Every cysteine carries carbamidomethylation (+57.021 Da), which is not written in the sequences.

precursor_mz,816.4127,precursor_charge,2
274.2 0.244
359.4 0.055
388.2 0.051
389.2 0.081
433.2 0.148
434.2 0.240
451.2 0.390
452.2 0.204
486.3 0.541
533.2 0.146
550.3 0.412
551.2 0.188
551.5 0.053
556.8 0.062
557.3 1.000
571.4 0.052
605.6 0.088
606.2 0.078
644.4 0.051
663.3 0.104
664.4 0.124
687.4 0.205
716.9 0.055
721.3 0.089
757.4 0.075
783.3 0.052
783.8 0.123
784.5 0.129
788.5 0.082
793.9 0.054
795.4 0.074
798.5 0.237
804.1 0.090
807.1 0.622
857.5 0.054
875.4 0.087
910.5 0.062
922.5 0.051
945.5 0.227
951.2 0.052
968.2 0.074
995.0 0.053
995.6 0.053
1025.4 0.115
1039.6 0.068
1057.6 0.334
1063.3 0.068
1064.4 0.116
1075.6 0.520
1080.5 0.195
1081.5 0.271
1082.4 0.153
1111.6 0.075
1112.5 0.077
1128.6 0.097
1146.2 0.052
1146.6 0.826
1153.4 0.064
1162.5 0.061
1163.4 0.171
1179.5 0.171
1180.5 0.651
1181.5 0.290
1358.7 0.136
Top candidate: LQQFGLTSSIAPDPSA
Posterior probability: 90%
Mods: none
Bond coverage: 7 of 15
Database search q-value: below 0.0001
From protein: Adaptor protein ClpS core domain-containing protein (AB1Y20_012421, A0AB34IHT8)
Protein's organism: Prymnesium parvum
Order not fixed by the main ion series: L1-L6, S9-I10, P14-A16
Interpreted peaks:
274.2	y3
389.2	y4
486.3	y5
557.3	y6
757.4	y8
945.5	y10
687.4	b6
788.5	b7
875.4	b8
1075.6	b10
1146.6	b11
1358.7	b13
857.5	b8-18
1057.6	b10-18
1128.6	b11-18
807.1	parent-18^2

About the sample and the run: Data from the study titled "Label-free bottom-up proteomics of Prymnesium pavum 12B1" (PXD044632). The sample is from Prymnesium parvum. Proteins were cut into peptides with trypsin. Precursors were fragmented using CID; instrument: Orbitrap Fusion. The fragment scans are low resolution (about ±0.5 m/z).